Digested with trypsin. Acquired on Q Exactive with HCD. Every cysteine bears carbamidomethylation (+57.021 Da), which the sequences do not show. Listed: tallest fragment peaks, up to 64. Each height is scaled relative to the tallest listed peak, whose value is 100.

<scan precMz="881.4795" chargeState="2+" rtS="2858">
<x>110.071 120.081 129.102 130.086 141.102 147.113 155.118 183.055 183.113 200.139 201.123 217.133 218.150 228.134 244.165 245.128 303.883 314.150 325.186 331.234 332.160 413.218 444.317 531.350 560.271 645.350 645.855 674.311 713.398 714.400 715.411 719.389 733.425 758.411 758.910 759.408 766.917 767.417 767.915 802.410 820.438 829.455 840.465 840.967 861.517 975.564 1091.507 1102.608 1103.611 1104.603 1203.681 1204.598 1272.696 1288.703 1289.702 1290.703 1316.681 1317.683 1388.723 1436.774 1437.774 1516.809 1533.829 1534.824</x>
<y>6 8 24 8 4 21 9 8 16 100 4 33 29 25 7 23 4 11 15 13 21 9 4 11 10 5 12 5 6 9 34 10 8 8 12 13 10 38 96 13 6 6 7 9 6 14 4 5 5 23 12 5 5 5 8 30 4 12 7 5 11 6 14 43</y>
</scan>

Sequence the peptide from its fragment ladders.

The precursor ion at m/z 881.4795 carries charge 2+, so its neutral mass is 1760.944 Da.

For the y series, read from the C-terminus and start from water plus a proton (19.018):
y1 147.113: +128.095 = K
y2 218.150: +71.037 = A
y3 331.234: +113.084 = L/I
y4 444.317: +113.083 = L/I
y5 531.350: +87.033 = S
y 733.425: +202.075 = tentatively A + M, or D + S, order unknown
y 861.517: +128.092 = K
y 975.564: +114.047 = N
y 1104.603: +129.039 = E
y 1203.681: +99.078 = V
y 1290.703: +87.022 = S
y 1437.774: +147.071 = F
y 1534.824: +97.050 = P
Going from the last y ion to the whole peptide (MH+): 227.13 = tentatively A + R, or L/I + N, or Q + V, order unknown

b ions in order from the N-terminus, measured from a proton (1.007):
b2 228.134: +227.127 = tentatively A + R, or L/I + N, or Q + V, order unknown
b3 325.186: +97.052 = P

That gives {227.127}PFSVENK{202.075}SLLAK; these steps do not settle the rest. Any L could be I.

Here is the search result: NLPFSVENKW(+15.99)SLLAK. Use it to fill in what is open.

NL weighs 227.127, for the gap of 227.127.
W(+15.99) weighs 202.074, for the gap of 202.075.
Its calculated mass is 1760.946 Da, and the precursor gives 1760.944.

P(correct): 0.90
Labelled peaks: 120.08 [F immonium] | 129.10 [y1-H2O] | 130.09 [y1-NH3] | 147.11 [y1] | 200.14 [a2] | 201.12 [y2-NH3] | 217.13 [PF-CO internal] | 218.15 [y2] | 228.13 [b2] | 245.13 [PF internal] | 314.15 [PFS-H2O internal] | 325.19 [b3] | 331.23 [y3] | 332.16 [PFS internal] | 444.32 [y4] | 531.35 [y5] | 560.27 [PFSVE internal] | 645.86 [y11++] | 674.31 [PFSVEN internal] | 715.41 [y6-H2O] | 719.39 [y12++] | 733.43 [y6] | 758.91 [y13-H2O++] | 759.41 [y13-NH3++] | 767.92 [y13++] | 861.52 [y7] | 975.56 [y8] | 1104.60 [y9] | 1203.68 [y10] | 1272.70 [y11-H2O] | 1290.70 [y11] | 1437.77 [y12] | 1516.81 [y13-H2O] | 1534.82 [y13]